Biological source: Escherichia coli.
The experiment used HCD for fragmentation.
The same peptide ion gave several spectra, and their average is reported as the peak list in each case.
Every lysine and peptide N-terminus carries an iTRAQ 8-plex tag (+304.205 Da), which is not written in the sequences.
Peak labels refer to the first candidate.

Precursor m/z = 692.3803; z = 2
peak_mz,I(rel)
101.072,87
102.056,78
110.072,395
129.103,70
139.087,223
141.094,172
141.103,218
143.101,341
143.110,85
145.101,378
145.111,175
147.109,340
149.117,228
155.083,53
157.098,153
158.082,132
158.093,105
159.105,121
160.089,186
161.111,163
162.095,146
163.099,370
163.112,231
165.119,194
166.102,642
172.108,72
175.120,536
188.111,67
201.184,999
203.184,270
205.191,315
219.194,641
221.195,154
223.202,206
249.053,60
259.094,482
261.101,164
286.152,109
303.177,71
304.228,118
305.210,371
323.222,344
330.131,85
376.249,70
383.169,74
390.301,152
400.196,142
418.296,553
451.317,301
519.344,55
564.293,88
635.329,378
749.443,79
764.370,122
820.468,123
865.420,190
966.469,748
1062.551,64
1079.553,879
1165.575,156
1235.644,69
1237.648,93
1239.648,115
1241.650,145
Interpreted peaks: 101.072 [imm(Q)]; 102.056 [imm(E)]; 158.093 [y1-NH3]; 175.120 [y1]; 286.152 [y2-NH3]; 303.177 [y2]; 305.210 [whole tag]; 390.301 [a1]; 400.196 [y3-NH3]; 418.296 [b1]; 519.344 [b2]; 564.293 [y4]; 635.329 [y5]; 749.443 [b4]; 764.370 [y6]; 820.468 [b5]; 865.420 [y7]; 966.469 [y8]
Top hit: ITTEAFNQR (99%)
Modifications: only the fixed ones
Chemical formula: C53[13C]7H98N17[15N]O19
Calculated mass: 1382.7461 Da
Bond coverage: 7 of 8
Source protein: Ribosomal RNA small subunit methyltransferase A (rsmA, P06992)
Protein positions: 213-221
Order not fixed by the main ion series: F6-N7